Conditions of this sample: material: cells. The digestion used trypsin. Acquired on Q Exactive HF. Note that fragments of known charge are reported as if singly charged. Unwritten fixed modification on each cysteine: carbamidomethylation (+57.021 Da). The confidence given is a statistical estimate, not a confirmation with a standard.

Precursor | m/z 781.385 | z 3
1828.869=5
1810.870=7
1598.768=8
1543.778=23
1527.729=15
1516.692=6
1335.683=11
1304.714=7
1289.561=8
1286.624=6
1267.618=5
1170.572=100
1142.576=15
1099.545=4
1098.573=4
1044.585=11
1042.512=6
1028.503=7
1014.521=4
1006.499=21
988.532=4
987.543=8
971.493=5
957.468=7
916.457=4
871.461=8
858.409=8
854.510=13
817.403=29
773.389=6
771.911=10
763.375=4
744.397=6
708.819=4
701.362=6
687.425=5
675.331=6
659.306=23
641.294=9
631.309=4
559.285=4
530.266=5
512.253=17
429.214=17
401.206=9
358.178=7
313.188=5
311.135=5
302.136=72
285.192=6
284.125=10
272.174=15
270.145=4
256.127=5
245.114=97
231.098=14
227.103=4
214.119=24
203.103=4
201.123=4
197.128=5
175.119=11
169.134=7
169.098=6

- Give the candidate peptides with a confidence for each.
  AAAVTCSRPGAQPPYATELVGPE
Assignment confidence: 99%

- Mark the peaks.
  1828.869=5 b18
1810.870=7 b18-H2O
1598.768=8 b16
1543.778=23 none
1527.729=15 b15
1516.692=6 none
1335.683=11 none
1304.714=7 none
1289.561=8 none
1286.624=6 none
1267.618=5 b13
1170.572=100 b12
1142.576=15 a12
1099.545=4 none
1098.573=4 none
1044.585=11 none
1042.512=6 b11
1028.503=7 none
1014.521=4 a11
1006.499=21 none
988.532=4 none
987.543=8 none
971.493=5 none
957.468=7 none
916.457=4 none
871.461=8 none
858.409=8 none
854.510=13 none
817.403=29 b8
773.389=6 none
771.911=10 none
763.375=4 none
744.397=6 none
708.819=4 none
701.362=6 none
687.425=5 none
675.331=6 none
659.306=23 internal PPYATE
641.294=9 none
631.309=4 none
559.285=4 none
530.266=5 internal PPYAT
512.253=17 none
429.214=17 internal PPYA
401.206=9 y4
358.178=7 internal PPY
313.188=5 b4
311.135=5 none
302.136=72 y3
285.192=6 a4
284.125=10 y3-H2O
272.174=15 none
270.145=4 none
256.127=5 none
245.114=97 y2
231.098=14 internal TE
227.103=4 y2-H2O
214.119=24 b3
203.103=4 internal TE-CO
201.123=4 internal VT
197.128=5 none
175.119=11 none
169.134=7 none
169.098=6 none